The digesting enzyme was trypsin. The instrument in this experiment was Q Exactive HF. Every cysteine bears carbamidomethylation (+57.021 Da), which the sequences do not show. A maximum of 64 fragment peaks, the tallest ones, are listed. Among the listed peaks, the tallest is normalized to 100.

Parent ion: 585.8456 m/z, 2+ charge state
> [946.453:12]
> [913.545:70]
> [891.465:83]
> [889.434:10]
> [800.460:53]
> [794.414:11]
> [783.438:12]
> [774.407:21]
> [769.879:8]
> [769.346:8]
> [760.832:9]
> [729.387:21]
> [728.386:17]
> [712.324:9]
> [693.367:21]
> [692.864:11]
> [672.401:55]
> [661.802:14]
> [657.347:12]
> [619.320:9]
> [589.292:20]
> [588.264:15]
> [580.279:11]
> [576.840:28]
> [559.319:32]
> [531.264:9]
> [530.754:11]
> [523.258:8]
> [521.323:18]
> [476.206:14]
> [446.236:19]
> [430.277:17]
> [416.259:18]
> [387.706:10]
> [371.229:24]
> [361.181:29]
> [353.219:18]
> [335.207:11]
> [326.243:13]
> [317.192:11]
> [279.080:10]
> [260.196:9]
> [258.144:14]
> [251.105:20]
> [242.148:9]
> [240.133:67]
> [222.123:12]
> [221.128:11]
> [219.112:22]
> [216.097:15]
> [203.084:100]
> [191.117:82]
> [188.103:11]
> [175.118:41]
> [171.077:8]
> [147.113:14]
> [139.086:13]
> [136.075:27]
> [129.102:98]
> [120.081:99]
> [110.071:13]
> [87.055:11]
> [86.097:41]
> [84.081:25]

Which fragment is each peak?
{"175.118": "y1", "317.192": "y3", "430.277": "y4", "559.319": "y5", "672.401": "y6", "800.460": "y7", "913.545": "y8", "521.323": "y9²⁺", "258.144": "b2", "371.229": "b3", "783.438": "y7-NH3", "240.133": "b2-H2O", "353.219": "b3-H2O", "576.840": "precursor-H2O²⁺", "84.081": "imm. K-NH3", "86.097": "imm. L/I"}

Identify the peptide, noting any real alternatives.
EKLQLEIAAR
Est. probability: 99%

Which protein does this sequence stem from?
Moesin/ezrin/radixin homolog 1 (A0A7M7TEJ8), residues 361 to 370 (other genes whose proteins hold it: 7).

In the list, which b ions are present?
b2 and b3.

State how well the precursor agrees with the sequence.
Calculated m/z: 585.8457; error: -0.1 ppm.

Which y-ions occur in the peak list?
y1, y3, y4, y5, y6, y7, y8 and y9.